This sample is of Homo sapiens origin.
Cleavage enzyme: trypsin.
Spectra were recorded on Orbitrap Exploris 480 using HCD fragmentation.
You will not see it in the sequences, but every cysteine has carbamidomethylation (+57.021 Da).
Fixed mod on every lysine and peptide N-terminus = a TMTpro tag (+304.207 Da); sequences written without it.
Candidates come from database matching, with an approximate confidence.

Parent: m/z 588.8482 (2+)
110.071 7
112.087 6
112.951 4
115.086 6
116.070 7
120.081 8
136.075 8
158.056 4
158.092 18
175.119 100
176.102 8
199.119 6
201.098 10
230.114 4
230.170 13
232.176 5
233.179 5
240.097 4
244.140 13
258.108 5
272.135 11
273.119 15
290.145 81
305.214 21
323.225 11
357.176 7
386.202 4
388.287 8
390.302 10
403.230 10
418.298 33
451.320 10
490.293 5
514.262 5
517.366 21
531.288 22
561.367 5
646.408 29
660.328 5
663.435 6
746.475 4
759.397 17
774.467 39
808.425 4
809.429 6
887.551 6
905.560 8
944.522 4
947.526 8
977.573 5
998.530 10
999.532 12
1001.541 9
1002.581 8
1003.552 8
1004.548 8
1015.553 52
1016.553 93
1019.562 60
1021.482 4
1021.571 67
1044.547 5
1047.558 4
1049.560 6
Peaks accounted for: y1 = 175.12, y2 = 290.15, y3 = 403.23, y4 = 531.29, y5 = 660.33, y6 = 759.40, b1 = 418.30, b2 = 517.37, b3 = 646.41, b4 = 774.47, b5 = 887.55, b6 = 1002.58, y1-NH3 = 158.09, y2-H2O = 272.14, y2-NH3 = 273.12, y3-NH3 = 386.20, y4-NH3 = 514.26, a1 = 390.30, a4 = 746.48, int. EQ-CO = 230.11, int. EQ-H2O = 240.10, int. EQ = 258.11, int. VEQ = 357.18, imm R-NH3 = 112.09, intact tag = 305.21
Peptide call: IVEQIN(+0.98)R - confident
Calculated mass: 1175.6835 Da | Precursor error: -1.4 ppm | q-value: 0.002 | Species: Homo sapiens | Measured neutral mass: 1175.682 Da | Order not fixed by the main ion series: none